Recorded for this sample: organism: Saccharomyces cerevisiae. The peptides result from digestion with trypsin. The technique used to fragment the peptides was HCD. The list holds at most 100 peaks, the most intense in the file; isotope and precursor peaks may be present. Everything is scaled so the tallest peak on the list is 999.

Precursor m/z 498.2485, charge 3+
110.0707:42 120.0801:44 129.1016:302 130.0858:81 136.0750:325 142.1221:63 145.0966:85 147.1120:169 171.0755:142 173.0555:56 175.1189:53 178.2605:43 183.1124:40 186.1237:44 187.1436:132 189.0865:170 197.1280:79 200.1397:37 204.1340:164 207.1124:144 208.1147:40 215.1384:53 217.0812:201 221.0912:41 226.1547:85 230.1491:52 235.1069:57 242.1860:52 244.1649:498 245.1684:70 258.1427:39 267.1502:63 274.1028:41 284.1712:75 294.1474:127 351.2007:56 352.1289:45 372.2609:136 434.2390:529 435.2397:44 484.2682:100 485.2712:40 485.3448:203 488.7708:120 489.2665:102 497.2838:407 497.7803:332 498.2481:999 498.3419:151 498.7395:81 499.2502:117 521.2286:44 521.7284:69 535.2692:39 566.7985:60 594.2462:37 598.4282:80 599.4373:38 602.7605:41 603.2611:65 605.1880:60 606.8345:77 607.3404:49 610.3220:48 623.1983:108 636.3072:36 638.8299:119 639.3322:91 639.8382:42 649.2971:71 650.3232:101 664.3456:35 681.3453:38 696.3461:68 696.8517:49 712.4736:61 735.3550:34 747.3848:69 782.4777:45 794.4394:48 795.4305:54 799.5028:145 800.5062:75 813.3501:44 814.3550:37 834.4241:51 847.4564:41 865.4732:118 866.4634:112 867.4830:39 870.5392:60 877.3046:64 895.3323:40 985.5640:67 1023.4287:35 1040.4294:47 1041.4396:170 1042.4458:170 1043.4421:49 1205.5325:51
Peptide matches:
#1 TDGSM(+15.99)DASNILKPK [99%]
Formula: C61H105N17O24S; Calculated mass: 1491.7239 Da; Precursor error: -0.2 ppm; Backbone bonds with an ion: 13 of 13
Annotation:
498.2481	parent(3+)
244.1649	y2
129.1016	y1-H2O
485.3448	y4
217.0812	b2
189.0865	a2
147.1120	y1
799.5028	y7
372.2609	y3
638.8299	y12(2+)
623.1983	b6
639.3322	y12(2+) 13C
226.1547	y2-H2O
130.0858	y1-NH3
598.4282	y5
606.8345	y12-CH4SO(2+)
800.5062	y7 13C
245.1684	y2 13C
696.3461	y13(2+)
985.5640	y9
877.3046	b9-H2O
712.4736	y6
870.5392	y8
566.7985	y10(2+)
605.1880	b6-H2O
696.8517	y13(2+) 13C
607.3404	y12-CH4SO(2+) 13C
610.3220	y11(2+)
782.4777	y7-NH3
639.8382	y12(2+) 13C2
274.1028	b3
599.4373	y5 13C
664.3456	y13-CH4SO(2+)